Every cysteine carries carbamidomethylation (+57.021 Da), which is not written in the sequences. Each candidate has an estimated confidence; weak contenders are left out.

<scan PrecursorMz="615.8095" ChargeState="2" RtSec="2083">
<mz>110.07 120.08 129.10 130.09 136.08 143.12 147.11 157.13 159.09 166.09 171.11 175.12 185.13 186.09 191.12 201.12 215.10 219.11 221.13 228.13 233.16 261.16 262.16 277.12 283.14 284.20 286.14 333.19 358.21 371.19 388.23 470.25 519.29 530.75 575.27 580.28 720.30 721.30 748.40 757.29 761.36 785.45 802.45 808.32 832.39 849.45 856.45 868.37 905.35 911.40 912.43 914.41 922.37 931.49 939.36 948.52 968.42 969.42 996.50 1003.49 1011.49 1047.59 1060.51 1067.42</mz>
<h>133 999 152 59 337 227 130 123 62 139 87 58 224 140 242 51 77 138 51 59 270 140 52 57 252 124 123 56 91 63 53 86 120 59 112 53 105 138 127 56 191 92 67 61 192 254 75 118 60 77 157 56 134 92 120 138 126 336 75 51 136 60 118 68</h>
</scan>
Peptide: VDALAWSPESR
Chance of being right: 0.90
Theoretical neutral mass: 1229.6041 Da
Intensity explained: 11%
Backbone bonds with an ion: 6 of 10
Order taken from the database: V1-D2, S7-S10
Marked peaks: 159.09: imm W | 175.12: y1 | 215.10: b2 | 286.14: b3 | 470.25: b5 | 575.27: y5 | 761.36: y6 | 832.39: y7
Likely also present: IAVVTGAVM(ox)GIGK/2 at m/z 616.36, with 147.11: y1 | 185.13: b2 | 284.20: b3 | 748.40: y8 | 849.45: y9 | 948.52: y10 | 1047.59: y11

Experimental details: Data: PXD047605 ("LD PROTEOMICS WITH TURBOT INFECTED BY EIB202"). Material from Scophthalmus maximus was analysed. Sample details: material: liver lipid droplets; time: 48 hours post-injection; treatment: PBS injection (control). The proteins underwent trypsin digestion. Data were collected with HCD fragmentation on Q Exactive HF.